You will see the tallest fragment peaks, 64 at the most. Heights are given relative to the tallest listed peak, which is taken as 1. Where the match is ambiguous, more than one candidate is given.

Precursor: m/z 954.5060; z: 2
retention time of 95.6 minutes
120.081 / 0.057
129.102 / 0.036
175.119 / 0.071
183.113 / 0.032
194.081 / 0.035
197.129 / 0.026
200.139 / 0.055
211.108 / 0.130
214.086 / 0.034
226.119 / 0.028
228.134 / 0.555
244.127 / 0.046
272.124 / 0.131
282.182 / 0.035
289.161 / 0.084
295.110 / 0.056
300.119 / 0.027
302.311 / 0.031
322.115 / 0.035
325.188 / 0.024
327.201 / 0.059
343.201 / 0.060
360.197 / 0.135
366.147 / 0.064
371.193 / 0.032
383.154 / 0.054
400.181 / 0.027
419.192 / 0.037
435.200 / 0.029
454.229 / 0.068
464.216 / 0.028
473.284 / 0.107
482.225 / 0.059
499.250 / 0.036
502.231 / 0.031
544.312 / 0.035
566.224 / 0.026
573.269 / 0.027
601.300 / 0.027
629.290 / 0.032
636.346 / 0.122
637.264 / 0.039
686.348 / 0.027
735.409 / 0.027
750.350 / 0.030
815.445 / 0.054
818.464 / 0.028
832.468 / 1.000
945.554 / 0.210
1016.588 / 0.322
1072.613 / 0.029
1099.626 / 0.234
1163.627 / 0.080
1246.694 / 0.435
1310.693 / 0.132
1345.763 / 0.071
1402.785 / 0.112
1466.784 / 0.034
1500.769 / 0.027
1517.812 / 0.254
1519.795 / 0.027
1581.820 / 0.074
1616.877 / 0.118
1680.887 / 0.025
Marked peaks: immonium F at 120.081, y_1 at 175.119, int PV at 197.129, a_2 at 200.139, b_2-NH3 at 211.108, b_2 at 228.134, int VN(deam)G at 272.124, int ALP at 282.182, y_3 at 289.161, int FM(ox) at 295.110, b_3 at 327.201, y_4 at 360.197, int FM(ox)A at 366.147, int VN(deam)GV at 371.193, int QVN(deam)G at 400.181, int N(deam)GVF at 419.192, y_5 at 473.284, b_5-NH3 at 482.225, b_5 at 499.250, int PVYLA at 544.312, y_6 at 636.346, y_7 at 735.409, y_8-NH3 at 815.445, y_8 at 832.468, y_9 at 945.554, y_10 at 1016.588, y_11-CH4SO at 1099.626, y_11 at 1163.627, y_12-CH4SO at 1246.694, y_12 at 1310.693, y_13-CH4SO at 1345.763, y_14-CH4SO at 1402.785, y_14 at 1466.784, y_15-CH4SO at 1517.812, y_15 at 1581.820, y_16-CH4SO at 1616.877, y_16 at 1680.887
Potential peptides:
1. VQVN(deam)GVFM(ox)ALPVYLAGGR (prob. 99%)
Mods: deamidation on N4 and oxidation on M8
Molecular formula: C87H138N22O24S
Error: -0.0 ppm
Intensity explained: 85%
Bonds covered: 15 of 17
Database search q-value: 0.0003
Observed mass: 1906.997 Da
Order taken from the database: V1-Q2

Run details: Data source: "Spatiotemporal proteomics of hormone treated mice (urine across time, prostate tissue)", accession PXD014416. The sample under study is from Mus musculus. Sample details: material: prostate; treatment: untreated; time: 8 weeks. Digestion enzyme: trypsin. The mass spectrometer used was Q Exactive, with HCD as the fragmentation method.